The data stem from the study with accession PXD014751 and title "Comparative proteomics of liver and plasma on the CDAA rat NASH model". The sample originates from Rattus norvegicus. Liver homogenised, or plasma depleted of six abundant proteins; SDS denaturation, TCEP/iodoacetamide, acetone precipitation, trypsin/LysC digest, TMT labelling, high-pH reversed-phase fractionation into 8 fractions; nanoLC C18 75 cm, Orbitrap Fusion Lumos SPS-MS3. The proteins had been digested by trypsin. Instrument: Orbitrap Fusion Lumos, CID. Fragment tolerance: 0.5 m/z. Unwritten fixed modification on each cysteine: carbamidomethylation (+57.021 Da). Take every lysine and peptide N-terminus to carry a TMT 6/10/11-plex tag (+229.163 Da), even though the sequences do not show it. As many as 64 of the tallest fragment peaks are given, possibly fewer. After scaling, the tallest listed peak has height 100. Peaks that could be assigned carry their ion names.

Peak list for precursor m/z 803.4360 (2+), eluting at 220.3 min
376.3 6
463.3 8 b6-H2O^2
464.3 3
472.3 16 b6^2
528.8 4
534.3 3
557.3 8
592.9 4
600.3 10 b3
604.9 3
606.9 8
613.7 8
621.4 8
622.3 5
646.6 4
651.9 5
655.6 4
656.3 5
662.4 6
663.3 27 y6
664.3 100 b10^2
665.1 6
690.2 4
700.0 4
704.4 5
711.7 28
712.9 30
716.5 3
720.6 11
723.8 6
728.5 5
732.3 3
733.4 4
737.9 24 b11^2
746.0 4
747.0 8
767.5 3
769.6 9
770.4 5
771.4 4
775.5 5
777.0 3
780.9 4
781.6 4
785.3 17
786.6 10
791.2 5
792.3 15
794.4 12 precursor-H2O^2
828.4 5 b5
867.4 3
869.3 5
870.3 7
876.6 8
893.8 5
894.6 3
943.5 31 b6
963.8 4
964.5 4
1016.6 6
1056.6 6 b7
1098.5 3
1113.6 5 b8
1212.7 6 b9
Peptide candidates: {"RVDVEDLGVDFL": "99%"}
Chemical formula: C69[13C]4H117N16[15N]O23
Theoretical neutral mass: 1604.8613 Da
Share of listed intensity explained: 42%
Backbone bonds with an ion: 8 of 11
From protein: Selenocysteine lyase (Scly, Q68FT9)
Residues: 230-241
Order taken from the database: R1-D3, V4-E5